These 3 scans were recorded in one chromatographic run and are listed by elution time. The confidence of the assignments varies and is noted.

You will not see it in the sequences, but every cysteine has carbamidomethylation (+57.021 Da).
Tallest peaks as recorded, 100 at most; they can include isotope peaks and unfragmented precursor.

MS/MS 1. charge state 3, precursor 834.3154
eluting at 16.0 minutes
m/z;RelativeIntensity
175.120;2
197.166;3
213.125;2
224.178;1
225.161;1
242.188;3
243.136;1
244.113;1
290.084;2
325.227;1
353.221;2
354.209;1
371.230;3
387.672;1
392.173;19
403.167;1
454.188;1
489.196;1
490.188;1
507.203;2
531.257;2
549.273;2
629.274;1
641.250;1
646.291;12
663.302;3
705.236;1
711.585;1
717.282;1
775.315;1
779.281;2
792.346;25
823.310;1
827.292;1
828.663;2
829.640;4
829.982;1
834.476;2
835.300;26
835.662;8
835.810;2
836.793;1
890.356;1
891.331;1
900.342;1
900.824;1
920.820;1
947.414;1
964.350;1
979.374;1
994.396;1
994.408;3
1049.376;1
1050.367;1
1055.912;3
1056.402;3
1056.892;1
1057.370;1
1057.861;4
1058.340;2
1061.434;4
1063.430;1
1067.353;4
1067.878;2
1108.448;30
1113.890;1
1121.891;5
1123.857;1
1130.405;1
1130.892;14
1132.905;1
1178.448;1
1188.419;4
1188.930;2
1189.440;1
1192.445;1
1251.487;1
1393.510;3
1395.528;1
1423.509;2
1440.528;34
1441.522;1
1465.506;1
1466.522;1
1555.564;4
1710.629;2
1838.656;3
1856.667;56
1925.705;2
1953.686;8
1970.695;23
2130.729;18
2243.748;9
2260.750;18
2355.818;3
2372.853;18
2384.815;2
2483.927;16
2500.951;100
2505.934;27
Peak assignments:
2500.951	prec
1440.528	y(12)
1108.448	y(9)
792.346	y(6)
1970.695	y(17)
392.173	y(3)
2130.729	y(18)
2372.853	y(20)
646.291	b(5)
1555.564	y(13)
1061.434	b(9)
994.408	y(8)
663.302	y(5)
242.188	b(2)
1838.656	b(16)
1393.510	b(12)
371.230	b(3)
2355.818	y(20)-17
353.221	b(3)-18
531.257	b(4)
507.203	y(4)
1423.509	y(12)-17
290.084	internal EC
175.120	y(1)
224.178	b(2)-18
225.161	b(2)-17
775.315	y(6)-17
387.672	y(6)-18^2
403.167	internal LEC
243.136	internal LE
1441.522	y(12)+i
454.188	y(7)^2
890.356	y(7)-17
Plausible peptides:
1. KLECN[Deamidated]GENDCGDNSDERDCGR (prob. 98%)
Mods: deamidation on N5; Source protein: Complement component C6 (C6, P13671)

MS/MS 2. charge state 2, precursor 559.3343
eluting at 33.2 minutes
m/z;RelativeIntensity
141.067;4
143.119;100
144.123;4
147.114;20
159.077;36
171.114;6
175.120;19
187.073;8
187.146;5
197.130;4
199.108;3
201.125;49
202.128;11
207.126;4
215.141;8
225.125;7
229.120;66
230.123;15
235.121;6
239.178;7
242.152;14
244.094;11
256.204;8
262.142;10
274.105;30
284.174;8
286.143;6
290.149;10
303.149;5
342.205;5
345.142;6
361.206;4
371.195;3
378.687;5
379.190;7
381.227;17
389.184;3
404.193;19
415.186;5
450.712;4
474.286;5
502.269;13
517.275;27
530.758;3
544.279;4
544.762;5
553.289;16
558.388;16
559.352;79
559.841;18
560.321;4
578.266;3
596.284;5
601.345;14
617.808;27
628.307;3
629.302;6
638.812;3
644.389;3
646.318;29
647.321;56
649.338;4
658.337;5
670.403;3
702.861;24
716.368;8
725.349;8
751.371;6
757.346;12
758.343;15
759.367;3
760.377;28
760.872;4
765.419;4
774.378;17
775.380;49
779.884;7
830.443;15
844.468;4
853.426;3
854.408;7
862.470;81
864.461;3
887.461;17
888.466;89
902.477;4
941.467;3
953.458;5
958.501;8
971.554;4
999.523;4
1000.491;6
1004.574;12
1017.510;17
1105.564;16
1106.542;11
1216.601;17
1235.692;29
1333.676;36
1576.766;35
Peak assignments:
862.470	y(8)
147.114	y(1)
1004.574	y(9)
262.142	y(2)
256.204	b(2)
239.178	b(2)-17
474.286	y(4)
844.468	y(8)-18
361.206	y(3)
765.419	y(7)
971.554	b(9)
644.389	b(6)
Plausible peptides:
1. LK[Methyl]PYGALVDK (prob. 40%)

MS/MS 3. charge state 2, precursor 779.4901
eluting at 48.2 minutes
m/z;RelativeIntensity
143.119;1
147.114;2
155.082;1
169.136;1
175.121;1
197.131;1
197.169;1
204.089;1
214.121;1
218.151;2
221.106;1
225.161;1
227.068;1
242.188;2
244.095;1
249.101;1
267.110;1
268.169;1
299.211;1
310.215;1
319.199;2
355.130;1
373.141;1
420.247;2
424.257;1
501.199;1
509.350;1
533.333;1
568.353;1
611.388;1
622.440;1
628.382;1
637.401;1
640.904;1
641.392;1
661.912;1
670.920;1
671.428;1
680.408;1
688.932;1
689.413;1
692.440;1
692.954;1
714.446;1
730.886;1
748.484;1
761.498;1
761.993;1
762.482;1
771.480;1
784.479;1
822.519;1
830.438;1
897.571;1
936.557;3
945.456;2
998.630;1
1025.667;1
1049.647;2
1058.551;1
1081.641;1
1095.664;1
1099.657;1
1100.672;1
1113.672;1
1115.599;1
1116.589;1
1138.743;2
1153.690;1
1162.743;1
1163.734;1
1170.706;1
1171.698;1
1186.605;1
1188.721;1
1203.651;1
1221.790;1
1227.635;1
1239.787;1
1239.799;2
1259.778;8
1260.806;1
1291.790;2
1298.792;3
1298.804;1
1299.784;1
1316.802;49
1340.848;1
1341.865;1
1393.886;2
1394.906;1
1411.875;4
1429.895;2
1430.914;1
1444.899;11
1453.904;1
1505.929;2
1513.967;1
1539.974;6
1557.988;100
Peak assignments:
1557.988	prec
1316.802	y(12)
1444.899	y(13)
1259.778	y(11)
1411.875	b(13)
936.557	y(8)
1298.792	y(12)-18
147.114	y(1)
1138.743	b(10)
420.247	y(4)
319.199	y(3)
1049.647	y(9)
218.151	y(2)
242.188	b(2)
670.920	b(12)^2
1239.787	b(11)
1340.848	b(12)
268.169	internal GPL
822.519	y(7)
299.211	b(3)
533.333	y(5)
225.161	b(2)-17
509.350	b(5)
611.388	b(11)-18^2
155.082	internal GP
661.912	b(12)-18^2
Plausible peptides:
1. LKGPLLNK[Methyl]FLTTAK (prob. 85%)
Mods: methylation on K8; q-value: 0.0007; Source protein: Complement C3 (C3, P01024)

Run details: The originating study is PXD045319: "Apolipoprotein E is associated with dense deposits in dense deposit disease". Origin (species): Homo sapiens. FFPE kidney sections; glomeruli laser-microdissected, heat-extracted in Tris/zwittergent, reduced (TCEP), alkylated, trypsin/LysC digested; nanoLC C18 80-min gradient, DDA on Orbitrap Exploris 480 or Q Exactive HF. Sample conditions: material: laser-microdissected glomeruli (FFPE kidney biopsy); clinical group: dense deposit disease. Proteolytic enzyme: trypsin.